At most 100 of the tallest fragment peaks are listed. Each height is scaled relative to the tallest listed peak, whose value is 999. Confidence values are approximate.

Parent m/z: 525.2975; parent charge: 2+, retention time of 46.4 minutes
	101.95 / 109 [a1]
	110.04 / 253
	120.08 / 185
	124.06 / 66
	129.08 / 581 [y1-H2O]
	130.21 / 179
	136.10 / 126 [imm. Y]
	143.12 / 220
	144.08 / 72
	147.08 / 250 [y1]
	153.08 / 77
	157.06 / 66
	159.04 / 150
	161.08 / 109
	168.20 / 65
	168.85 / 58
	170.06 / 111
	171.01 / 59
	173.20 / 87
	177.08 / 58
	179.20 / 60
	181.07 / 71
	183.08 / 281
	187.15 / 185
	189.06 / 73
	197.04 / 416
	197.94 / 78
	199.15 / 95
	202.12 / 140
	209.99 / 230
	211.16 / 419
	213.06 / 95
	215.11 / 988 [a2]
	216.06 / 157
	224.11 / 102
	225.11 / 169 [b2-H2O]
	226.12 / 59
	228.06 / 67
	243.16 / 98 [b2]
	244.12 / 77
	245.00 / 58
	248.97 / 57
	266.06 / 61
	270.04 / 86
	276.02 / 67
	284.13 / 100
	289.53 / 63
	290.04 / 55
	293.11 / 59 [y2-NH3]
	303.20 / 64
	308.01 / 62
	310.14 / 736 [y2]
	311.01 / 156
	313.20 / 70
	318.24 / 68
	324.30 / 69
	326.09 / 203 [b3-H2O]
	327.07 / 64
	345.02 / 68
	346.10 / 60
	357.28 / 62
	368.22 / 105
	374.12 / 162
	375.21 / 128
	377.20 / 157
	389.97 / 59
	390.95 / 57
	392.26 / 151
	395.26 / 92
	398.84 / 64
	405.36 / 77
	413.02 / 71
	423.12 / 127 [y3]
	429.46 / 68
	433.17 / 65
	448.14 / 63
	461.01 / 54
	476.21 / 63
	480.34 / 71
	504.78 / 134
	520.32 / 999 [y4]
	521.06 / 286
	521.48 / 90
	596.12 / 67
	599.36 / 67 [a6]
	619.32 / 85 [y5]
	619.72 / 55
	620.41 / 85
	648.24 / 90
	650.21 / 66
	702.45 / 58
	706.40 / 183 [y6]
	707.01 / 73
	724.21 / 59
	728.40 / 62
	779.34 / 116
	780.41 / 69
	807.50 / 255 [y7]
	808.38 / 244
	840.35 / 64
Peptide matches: {"EITSVPLYK": "almost certain, 99%"}
Mods: none | Molecular formula: C49H80N10O15 | Error: -0.0 ppm | Intensity explained: 36% | Bonds covered: 7 of 8 | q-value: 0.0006 | Neutral mass: 1048.580 Da

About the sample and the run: Proteins were proteolysed with trypsin. Precursors were fragmented using HCD. Fragment m/z values are accurate only to about 0.5.